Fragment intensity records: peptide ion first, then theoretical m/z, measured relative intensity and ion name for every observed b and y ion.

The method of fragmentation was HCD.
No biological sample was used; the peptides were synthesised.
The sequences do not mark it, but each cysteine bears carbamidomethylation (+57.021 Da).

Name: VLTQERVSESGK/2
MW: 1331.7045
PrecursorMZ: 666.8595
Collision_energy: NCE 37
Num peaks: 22
147.113 34 y1
204.134 34 y2
213.160 37 b2
291.166 47 y3
314.207 3 b3
420.209 4 y4
507.241 14 y5
510.259 10 y9++
560.783 40 y10++
606.309 4 y6
617.325 35 y11++
727.410 11 b6
762.410 13 y7
826.478 3 b7
891.453 20 y8
913.510 5 b8
1019.512 25 y9
1042.553 25 b9
1120.559 100 y10
1129.585 11 b10
1186.606 15 b11
1233.643 16 y11

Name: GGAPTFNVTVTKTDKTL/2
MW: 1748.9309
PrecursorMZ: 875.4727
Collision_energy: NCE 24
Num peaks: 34
186.087 2 b3
233.150 4 y2
283.140 4 b4
361.245 9 y3
384.188 5 b5
476.271 3 y4
531.256 6 b6
577.319 8 y5
645.299 4 b7
683.882 4 y12++
695.354 2 b14++
705.414 7 y6
734.406 2 y13++
744.367 12 b8
759.402 16 b15++
782.933 100 y14++
806.462 21 y7
809.925 35 b16++
818.451 13 y15++
845.415 2 b9
846.962 1 y16++
905.530 9 y8
944.484 5 b10
1006.578 31 y9
1045.531 2 b11
1105.646 11 y10
1173.626 2 b12
1219.689 19 y11
1274.674 3 b13
1366.758 6 y12
1389.701 6 b14
1467.805 4 y13
1517.796 2 b15
1564.858 3 y14

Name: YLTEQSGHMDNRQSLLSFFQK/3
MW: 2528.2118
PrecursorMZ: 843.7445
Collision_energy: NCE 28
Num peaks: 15
147.113 32 y1
275.171 10 y2
277.155 58 b2
378.202 21 b3
422.240 13 y3
684.375 64 y11++
769.424 14 y6
904.449 32 y15++
947.965 79 y16++
1011.994 47 y17++
1054.497 19 b18++
1076.516 42 y18++
1127.039 98 y19++
1128.031 100 b19++
1162.483 23 b10

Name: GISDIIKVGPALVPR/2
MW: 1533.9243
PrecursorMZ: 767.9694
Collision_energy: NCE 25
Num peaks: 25
171.113 2 b2
175.119 6 y1
272.172 16 y2
371.240 8 y3
373.172 15 b4
468.803 6 y9++
486.256 35 b5
525.345 9 y10++
581.887 14 y11++
599.340 24 b6
632.387 2 b13++
639.401 8 y12++
652.414 26 y6
682.917 18 y13++
709.436 100 y7
727.435 8 b7
739.459 3 y14++
808.504 65 y8
826.503 65 b8
883.525 17 b9
936.599 45 y9
1049.683 29 y10
1164.699 2 b12
1263.767 7 b13
1277.794 2 y12

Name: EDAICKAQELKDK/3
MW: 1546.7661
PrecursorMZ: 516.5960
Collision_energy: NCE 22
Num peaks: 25
147.113 5 y1
245.077 16 b2
252.163 2 y4++
262.140 2 y2
316.114 10 b3
316.684 1 y5++
380.714 2 y6++
390.235 2 y3
394.684 1 b7++
416.232 3 y7++
429.198 3 b4
458.713 1 b8++
480.280 13 y8++
503.319 6 y4
523.235 1 b9++
560.295 100 y9++
616.837 38 y10++
632.361 9 y5
652.356 58 y11++
701.338 10 b12++
709.869 10 y12++
760.420 2 y6
788.361 1 b7
831.457 1 y7
1045.462 1 b9

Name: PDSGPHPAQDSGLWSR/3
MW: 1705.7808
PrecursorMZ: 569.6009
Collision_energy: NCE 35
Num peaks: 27
175.119 42 y1
213.087 41 b2
262.151 13 y2
296.130 30 b6++
300.119 6 b3
344.656 7 b7++
357.140 10 b4
380.175 23 b8++
444.204 6 b9++
448.230 33 y3
454.193 6 b5
501.717 5 b10++
558.775 47 y10++
561.314 16 y4
591.252 51 b6
618.336 28 y5
627.305 7 y11++
675.831 10 y12++
704.342 18 y13++
705.368 61 y6
747.858 61 y14++
759.342 11 b8
805.371 100 y15++
820.395 43 y7
948.453 41 y8
1019.490 34 y9
1116.543 91 y10

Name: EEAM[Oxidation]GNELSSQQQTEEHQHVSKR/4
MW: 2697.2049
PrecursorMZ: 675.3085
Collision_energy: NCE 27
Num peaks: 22
175.119 9 y1
259.092 10 b2
390.246 5 y3
502.918 7 y12+++
510.770 6 y8++
574.615 23 y14+++
575.292 28 y9++
603.626 27 y15+++
625.815 43 y10++
641.321 16 y16+++
684.335 10 y17+++
689.845 38 y11++
741.356 26 y19+++
753.874 64 y12++
777.272 36 b7
790.368 19 y20+++
814.047 14 y21+++
817.903 28 y13++
861.419 45 y14++
890.356 12 b8
904.935 100 y15++
961.477 12 y16++